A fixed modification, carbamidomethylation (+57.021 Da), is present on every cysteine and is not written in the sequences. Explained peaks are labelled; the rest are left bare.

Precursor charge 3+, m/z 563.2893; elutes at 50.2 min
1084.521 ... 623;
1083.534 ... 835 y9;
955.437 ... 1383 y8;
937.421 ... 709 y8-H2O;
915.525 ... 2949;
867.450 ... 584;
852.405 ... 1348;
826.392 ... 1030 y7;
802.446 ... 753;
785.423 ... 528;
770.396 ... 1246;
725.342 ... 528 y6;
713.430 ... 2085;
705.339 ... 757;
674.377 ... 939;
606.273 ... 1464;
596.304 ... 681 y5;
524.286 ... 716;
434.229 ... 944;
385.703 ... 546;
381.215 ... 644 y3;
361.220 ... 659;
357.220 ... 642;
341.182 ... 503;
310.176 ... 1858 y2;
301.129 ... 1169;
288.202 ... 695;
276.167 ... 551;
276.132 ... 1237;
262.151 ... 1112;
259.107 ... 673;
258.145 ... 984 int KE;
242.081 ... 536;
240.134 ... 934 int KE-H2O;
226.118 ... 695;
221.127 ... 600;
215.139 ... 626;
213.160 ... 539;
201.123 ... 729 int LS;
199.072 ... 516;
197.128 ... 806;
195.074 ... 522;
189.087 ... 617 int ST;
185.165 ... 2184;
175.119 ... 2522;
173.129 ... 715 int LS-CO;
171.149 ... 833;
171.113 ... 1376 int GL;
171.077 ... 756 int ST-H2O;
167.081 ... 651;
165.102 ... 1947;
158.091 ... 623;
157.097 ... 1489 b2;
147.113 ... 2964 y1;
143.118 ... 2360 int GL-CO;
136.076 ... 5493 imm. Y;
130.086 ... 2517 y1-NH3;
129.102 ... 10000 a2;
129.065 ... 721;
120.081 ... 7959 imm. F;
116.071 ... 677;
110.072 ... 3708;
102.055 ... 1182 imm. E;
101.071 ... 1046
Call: VGLSTFKETENTAYK - 99%
Elemental formula: C75H118N18O26 | Calculated mass: 1686.8465 Da | Error: -0.2 ppm | Share of listed intensity explained: 53% | Bond coverage: 9 of 14 | Species: Homo sapiens | Observed mass: 1686.846 Da

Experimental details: Sampled organism(s): Homo sapiens. Sample details: strain: HUVEC (primary human umbilical vein endothelial cells); material: endothelial cells; treatment: interleukin 1-beta; extract: cytoplasmic fraction; method: Q Exactive, data-dependent acquisition, label-free. Peptides were generated by digestion with trypsin. How were the ions fragmented? By HCD.